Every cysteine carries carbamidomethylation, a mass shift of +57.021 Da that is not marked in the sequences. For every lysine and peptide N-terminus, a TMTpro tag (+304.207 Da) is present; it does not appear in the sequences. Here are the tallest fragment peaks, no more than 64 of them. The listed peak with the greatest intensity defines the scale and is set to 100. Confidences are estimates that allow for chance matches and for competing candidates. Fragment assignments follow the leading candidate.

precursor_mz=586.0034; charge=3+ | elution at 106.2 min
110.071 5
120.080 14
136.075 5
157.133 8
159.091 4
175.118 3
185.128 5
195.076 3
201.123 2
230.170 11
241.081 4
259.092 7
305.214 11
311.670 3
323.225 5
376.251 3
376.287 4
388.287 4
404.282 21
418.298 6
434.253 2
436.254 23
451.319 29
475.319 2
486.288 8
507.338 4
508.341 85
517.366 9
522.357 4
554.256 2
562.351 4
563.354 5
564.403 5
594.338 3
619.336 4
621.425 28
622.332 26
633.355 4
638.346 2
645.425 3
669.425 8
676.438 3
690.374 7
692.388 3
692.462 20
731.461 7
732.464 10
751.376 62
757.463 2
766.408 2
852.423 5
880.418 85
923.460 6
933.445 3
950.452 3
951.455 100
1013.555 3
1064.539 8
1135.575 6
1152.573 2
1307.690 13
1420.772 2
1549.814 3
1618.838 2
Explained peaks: y1 at 451.319, y2 at 508.341, y3 at 621.425, y4 at 692.462, b1 at 436.254, b2 at 622.332, b3 at 751.376, b4 at 880.418, b5 at 951.455, b6 at 1064.539, b7 at 1135.575, b5-H2O at 933.445, a2 at 594.338, a4 at 852.423, a5 at 923.460, int(AI-CO) at 157.133, int(AI) at 185.128, int(EE-H2O) at 241.081, int(EE) at 259.092, immonium W at 159.091, whole tag at 305.214
Best hit: MWEEAIALGK [very strong]
Modified residues: only the fixed ones
Formula: C68[13C]14H132N14[15N]4O21S
Bond coverage: 9 of 9
Source protein: Dedicator of cytokinesis protein 1 (Dock1, Q8BUR4)
Residues: 1289-1298
Order taken from the database: none

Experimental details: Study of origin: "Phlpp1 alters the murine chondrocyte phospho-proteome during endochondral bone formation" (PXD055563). Sample from Mus musculus. Conditions of this sample: material: chondrocytes; extract: total protein (unenriched); fraction: 10. Enzymatic digestion was performed using trypsin. Which instrument? Orbitrap Fusion Lumos.